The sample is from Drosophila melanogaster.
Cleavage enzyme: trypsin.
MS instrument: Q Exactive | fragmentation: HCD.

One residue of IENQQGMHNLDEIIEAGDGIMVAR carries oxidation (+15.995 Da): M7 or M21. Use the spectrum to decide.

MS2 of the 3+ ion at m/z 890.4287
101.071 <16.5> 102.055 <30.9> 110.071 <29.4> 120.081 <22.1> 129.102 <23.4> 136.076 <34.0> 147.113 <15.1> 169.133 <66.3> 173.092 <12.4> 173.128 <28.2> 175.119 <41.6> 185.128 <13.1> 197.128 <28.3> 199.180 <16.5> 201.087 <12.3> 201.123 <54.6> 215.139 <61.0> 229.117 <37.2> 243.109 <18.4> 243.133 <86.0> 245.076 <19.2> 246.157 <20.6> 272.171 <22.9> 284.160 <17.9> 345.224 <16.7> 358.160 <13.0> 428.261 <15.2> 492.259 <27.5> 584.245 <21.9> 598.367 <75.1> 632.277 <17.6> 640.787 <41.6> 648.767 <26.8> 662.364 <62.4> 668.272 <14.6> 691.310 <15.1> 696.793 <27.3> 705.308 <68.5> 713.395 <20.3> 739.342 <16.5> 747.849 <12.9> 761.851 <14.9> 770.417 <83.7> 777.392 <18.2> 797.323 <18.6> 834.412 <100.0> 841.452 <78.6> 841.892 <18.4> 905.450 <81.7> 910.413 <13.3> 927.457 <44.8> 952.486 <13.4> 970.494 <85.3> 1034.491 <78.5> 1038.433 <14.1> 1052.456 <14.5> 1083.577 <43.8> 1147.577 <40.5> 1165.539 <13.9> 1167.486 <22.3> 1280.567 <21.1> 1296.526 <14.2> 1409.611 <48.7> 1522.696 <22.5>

The site is M21, and the peptide is written IENQQGMHNLDEIIEAGDGIM[+15.9949]VAR. The assignment to M21 agrees with y(8) at 834.412, y(9) at 905.450 and y(10) at 1034.491, while the assignment to M7 does not.

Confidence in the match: 0.99
Peak assignments: 175.12 -> y(1), 246.16 -> y(2), 345.22 -> y(3), 492.26 -> y(4), 662.36 -> y(6), 777.39 -> y(7), 834.41 -> y(8), 905.45 -> y(9), 1034.49 -> y(10), 1147.58 -> y(11), 243.13 -> b(2), 1052.46 -> b(9), 1165.54 -> b(10), 1280.57 -> b(11), 640.79 -> b(11)^2+, 1409.61 -> b(12), 705.31 -> b(12)^2+, 1522.70 -> b(13), 761.85 -> b(13)^2+, 428.26 -> y(4)-64, 598.37 -> y(6)-64, 713.40 -> y(7)-64, 770.42 -> y(8)-64, 841.45 -> y(9)-64, 970.49 -> y(10)-64, 1083.58 -> y(11)-64, 632.28 -> b(11)-17^2+, 696.79 -> b(12)-17^2+, 215.14 -> a(2), 173.09 -> internal-EA-28, 201.09 -> internal-EA, 201.12 -> internal-LD-28, 229.12 -> internal-LD, 243.11 -> internal-NQ, 245.08 -> internal-DE, 358.16 -> internal-LDE, 101.07 -> imm. Q, 102.06 -> imm. E, 110.07 -> imm. H